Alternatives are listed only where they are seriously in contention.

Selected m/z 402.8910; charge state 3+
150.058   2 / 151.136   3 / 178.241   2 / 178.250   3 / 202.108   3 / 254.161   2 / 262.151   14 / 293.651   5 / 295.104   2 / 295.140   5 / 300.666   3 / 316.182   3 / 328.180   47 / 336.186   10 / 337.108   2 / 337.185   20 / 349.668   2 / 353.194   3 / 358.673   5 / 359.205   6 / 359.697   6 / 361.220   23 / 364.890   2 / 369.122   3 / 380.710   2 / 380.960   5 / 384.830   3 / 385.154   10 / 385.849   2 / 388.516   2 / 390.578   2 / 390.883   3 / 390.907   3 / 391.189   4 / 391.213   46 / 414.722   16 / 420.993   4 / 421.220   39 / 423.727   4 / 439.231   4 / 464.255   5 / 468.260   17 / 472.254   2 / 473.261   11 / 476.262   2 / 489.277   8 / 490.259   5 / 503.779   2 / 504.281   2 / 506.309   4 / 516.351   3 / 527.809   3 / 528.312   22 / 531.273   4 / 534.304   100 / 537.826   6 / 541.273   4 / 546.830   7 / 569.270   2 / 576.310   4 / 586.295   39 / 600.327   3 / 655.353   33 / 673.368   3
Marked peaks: y2 at 262.15 | y3 at 361.22 | y4 at 489.28 | y5 at 576.31 | y6 at 673.37 | y6^2 at 337.19 | b3 at 421.22 | b4 at 534.30 | b5^2 at 316.18 | b6^2 at 359.70 | b7^2 at 423.73 | b8^2 at 473.26 | y4-NH3 at 472.25 | y6-H2O at 655.35 | y6-H2O^2 at 328.18 | b3-H2O^2 at 202.11 | b7-H2O^2 at 414.72 | b8-H2O^2 at 464.26 | a4 at 506.31
Call: RTYLPSQVSR - 99%
Calculated mass: 1205.6517 Da | Precursor error: -0.4 ppm | Bond coverage: 6 of 9 | Protein match: Coatomer subunit beta' (COPB2, P35606) | Location: 759-768 | Organism: Homo sapiens | Stretches of unproven order: R1-Y3, S9-R10

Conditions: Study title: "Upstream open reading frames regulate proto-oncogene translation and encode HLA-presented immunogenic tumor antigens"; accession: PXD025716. The sample is from Homo sapiens. Experimental condition: material: CD34-enriched hematopoietic progenitor cells from mobilized blood; clinical group: benign (no hematological malignancy); extract: HLA class I peptides (W6/32 immunoaffinity); method: nano-LC-MS/MS, Orbitrap Fusion Lumos, CID, positive. Enzyme field: none; sample not digested. Fragmentation type: CID.